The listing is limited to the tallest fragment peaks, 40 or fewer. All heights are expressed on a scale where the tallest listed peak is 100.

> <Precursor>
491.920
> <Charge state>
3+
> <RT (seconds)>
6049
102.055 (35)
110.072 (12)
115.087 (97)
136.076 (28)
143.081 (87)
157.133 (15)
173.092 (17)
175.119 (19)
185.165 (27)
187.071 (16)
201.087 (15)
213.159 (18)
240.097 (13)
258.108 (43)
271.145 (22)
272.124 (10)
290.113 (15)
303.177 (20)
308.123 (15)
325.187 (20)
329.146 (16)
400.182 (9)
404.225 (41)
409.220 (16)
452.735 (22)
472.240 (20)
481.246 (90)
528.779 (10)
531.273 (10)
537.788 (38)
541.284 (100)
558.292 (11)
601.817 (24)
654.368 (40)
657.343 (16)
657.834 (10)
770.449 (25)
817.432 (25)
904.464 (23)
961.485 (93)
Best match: AAEGAIGSYIHTGAR
Confidence: 99%
Modified residues: none | Calculated mass: 1472.7372 Da | Matched intensity: 87% | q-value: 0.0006 | Measured neutral mass: 1472.738 Da | Residues whose order the peaks leave open: G13-A14
Assignments:
- immonium E, 102.055
- immonium H, 110.072
- a2, 115.087
- immonium Y, 136.076
- b2, 143.081
- internal AE-CO, 173.092
- y1, 175.119
- internal EG, 187.071
- internal AE, 201.087
- internal AEG-H2O, 240.097
- internal AEG, 258.108
- y5²⁺, 271.145
- b3, 272.124
- internal GSY-H2O, 290.113
- y3, 303.177
- internal GSY, 308.123
- b4, 329.146
- b5, 400.182
- y4, 404.225
- y7²⁺, 409.220
- y8²⁺, 452.735
- y9-H2O²⁺, 472.240
- y9²⁺, 481.246
- y10-H2O²⁺, 528.779
- y10²⁺, 537.788
- y5, 541.284
- y12²⁺, 601.817
- y6, 654.368
- y7, 817.432
- y8, 904.464
- y9, 961.485

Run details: Sample details: organism: Synechococcus; treatment: cyanophage infection. Proteins were subjected to digestion with trypsin. MS instrument: Q Exactive | fragmentation: HCD.